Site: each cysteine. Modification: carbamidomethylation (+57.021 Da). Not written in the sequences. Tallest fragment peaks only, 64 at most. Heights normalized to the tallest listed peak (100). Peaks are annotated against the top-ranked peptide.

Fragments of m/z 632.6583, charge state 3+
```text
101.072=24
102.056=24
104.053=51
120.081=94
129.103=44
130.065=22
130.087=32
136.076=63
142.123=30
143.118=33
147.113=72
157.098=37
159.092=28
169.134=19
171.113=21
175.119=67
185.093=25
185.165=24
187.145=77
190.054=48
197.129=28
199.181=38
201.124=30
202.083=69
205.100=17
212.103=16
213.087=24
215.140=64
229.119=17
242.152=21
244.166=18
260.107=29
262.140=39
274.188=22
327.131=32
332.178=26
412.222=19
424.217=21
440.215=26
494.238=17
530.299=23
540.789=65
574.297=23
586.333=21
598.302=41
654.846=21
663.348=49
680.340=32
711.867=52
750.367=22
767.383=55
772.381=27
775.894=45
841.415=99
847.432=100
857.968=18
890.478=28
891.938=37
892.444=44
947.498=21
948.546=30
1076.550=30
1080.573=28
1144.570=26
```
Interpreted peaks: [(147.113, "y1"), (262.140, "y2"), (1080.573, "y9"), (540.789, "y9(2+)"), (598.302, "y10(2+)"), (654.846, "y11(2+)"), (711.867, "y12(2+)"), (775.894, "y13(2+)"), (841.415, "y14(2+)"), (891.938, "y15(2+)"), (215.140, "b2"), (129.103, "y1-H2O"), (130.087, "y1-NH3"), (767.383, "y13-NH3(2+)"), (197.129, "b2-H2O"), (187.145, "a2"), (101.072, "immonium Q"), (104.053, "immonium M"), (136.076, "immonium Y"), (892.444, "y15(2+)+i")]
First choice: LTMQNLN[Deamidated]DRLASYLDK
Reliability: 0.50
Lower-ranked matches: ITMQNLN[Deamidated]DRLASYLDK 0.50
Mass alone cannot separate the I and L versions.
Neutral mass: 1894.953 Da

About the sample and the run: Sample origin: Homo sapiens. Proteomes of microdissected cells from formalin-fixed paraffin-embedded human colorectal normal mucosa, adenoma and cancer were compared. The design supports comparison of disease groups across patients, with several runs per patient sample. The sample: material: colorectal tissue, microdissected cells (FFPE); clinical group: adenoma. The proteins underwent trypsin digestion. Dissociation method: HCD.